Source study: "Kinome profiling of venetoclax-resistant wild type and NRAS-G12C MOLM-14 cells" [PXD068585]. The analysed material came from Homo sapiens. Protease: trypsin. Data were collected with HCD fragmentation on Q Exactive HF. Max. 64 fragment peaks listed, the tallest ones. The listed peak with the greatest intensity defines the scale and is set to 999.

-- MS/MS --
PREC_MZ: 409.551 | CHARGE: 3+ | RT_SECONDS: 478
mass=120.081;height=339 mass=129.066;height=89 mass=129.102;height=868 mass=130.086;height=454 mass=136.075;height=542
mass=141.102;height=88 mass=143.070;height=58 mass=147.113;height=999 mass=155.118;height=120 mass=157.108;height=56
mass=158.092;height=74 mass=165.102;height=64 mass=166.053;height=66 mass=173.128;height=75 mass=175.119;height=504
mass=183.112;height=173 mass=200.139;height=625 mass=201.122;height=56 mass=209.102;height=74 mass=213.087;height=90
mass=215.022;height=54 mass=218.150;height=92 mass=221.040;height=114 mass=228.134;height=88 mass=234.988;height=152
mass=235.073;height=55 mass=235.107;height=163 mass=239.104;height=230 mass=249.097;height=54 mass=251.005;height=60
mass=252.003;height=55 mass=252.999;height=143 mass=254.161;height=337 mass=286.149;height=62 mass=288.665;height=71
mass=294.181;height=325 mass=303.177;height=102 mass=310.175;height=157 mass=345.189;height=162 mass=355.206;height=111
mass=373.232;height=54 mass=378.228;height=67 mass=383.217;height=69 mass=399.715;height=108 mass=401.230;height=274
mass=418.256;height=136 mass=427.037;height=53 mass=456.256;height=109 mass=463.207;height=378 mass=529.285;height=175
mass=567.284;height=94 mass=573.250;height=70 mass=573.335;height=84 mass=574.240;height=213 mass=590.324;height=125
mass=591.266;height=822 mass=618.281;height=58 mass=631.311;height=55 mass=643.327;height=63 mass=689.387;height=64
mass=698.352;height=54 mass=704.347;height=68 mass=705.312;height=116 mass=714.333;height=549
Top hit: RPFQNQTHAK (0.99)
Modifications: none; Molecular formula: C53H83N19O15; Monoisotopic mass: 1225.6316 Da; Explained intensity: 40%; Bond coverage: 8 of 9; Specificity: one end was not made by the enzyme
Assigned peaks: 147.113 (y1+); 218.150 (y2+); 355.206 (y3+); 456.256 (y4+); 698.352 (y6+); 254.161 (b2+); 401.230 (b3+); 201.122 (b3++); 529.285 (b4+); 643.327 (b5+); 129.102 (y1-H2O+); 130.086 (y1-NH3+); 200.139 (y2-H2O+); 567.284 (y5-NH3+); 383.217 (b3-H2O+); 373.232 (a3+); 120.081 (F immonium)